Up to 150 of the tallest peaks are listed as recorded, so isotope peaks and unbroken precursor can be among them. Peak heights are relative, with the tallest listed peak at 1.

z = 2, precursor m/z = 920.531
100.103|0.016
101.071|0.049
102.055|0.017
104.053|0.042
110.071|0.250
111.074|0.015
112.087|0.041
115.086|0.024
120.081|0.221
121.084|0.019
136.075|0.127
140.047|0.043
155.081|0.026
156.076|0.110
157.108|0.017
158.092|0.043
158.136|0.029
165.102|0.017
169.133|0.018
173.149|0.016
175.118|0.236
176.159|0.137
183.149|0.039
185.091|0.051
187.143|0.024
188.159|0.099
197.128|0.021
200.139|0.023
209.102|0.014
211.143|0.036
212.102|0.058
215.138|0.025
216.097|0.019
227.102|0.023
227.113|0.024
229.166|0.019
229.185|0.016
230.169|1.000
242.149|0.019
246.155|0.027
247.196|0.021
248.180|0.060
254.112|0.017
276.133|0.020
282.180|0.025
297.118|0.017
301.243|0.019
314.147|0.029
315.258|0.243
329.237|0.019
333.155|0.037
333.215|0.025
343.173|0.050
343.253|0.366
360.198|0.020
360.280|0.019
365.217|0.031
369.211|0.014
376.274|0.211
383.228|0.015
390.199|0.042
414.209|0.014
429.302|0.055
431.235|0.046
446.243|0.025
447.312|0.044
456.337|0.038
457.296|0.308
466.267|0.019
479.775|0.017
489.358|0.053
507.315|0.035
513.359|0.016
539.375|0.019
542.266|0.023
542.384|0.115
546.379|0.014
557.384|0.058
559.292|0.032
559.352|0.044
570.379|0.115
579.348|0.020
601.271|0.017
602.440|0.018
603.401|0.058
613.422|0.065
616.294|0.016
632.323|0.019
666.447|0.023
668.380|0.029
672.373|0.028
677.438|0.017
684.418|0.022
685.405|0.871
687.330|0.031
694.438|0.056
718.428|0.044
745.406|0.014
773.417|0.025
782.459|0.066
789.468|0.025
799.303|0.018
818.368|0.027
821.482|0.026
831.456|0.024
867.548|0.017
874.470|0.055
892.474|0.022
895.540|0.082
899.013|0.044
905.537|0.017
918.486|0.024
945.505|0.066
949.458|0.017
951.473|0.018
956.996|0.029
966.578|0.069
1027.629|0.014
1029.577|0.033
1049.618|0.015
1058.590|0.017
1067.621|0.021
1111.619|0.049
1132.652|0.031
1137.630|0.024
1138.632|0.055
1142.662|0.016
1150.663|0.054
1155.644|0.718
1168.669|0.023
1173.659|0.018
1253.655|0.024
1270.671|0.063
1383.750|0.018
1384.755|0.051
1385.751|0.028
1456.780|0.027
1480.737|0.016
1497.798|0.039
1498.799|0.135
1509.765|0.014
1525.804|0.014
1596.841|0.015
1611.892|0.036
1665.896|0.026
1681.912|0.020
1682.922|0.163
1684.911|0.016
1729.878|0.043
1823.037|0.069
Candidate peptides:
1. (+229.16)-LNLDPLATTIQANAR, probability 0.99
Modifications: a TMT 6/10/11-plex tag on the N-terminus; Bonds covered: 14 of 14; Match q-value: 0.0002; From protein: AAA+ ATPase domain-containing protein (NEMVEDRAFT_v1g245829, A7SK91); Protein positions: 905-919; Protein's organism: Nematostella vectensis; Observed mass: 1839.047 Da; Residues whose order the peaks leave open: none
Peak annotations: 175.12 -> y1, 246.16 -> y2, 360.20 -> y3, 431.24 -> y4, 559.29 -> y5, 672.37 -> y6, 773.42 -> y7, 874.47 -> y8, 945.51 -> y9, 1058.59 -> y10, 1155.64 -> y11, 1270.67 -> y12, 1383.75 -> y13, 1497.80 -> y14, 343.25 -> b1, 457.30 -> b2, 570.38 -> b3, 685.41 -> b4, 782.46 -> b5, 895.54 -> b6, 966.58 -> b7, 1067.62 -> b8, 1168.67 -> b9, 157.11 -> y1-H2O, 158.09 -> y1-NH3, 343.17 -> y3-NH3, 414.21 -> y4-NH3, 542.27 -> y5-NH3, 1137.63 -> y11-H2O, 668.38 -> b4-NH3, 1049.62 -> b8-H2O, 1150.66 -> b9-H2O, 315.26 -> a1, 429.30 -> a2, 542.38 -> a3, 867.55 -> a6, 183.15 -> PL-CO internal, 187.14 -> TI-CO internal, 197.13 -> TI-H2O internal, 211.14 -> PL internal, 215.14 -> TI internal, 242.15 -> IQ internal, 282.18 -> PLA internal, 314.15 -> QAN internal, 383.23 -> PLAT internal, 101.07 -> immonium Q, 112.09 -> immonium R-NH3, 230.17 -> cleaved tag

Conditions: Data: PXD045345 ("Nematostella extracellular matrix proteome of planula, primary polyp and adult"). The biological material was derived from Nematostella vectensis. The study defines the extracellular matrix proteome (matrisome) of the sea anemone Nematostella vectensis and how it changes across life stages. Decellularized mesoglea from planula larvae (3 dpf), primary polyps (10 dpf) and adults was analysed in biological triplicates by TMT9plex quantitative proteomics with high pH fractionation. Conditions of this sample: material: decellularized mesoglea (extracellular matrix). Peptides were produced with trypsin as the protease. The spectra were recorded on Q Exactive.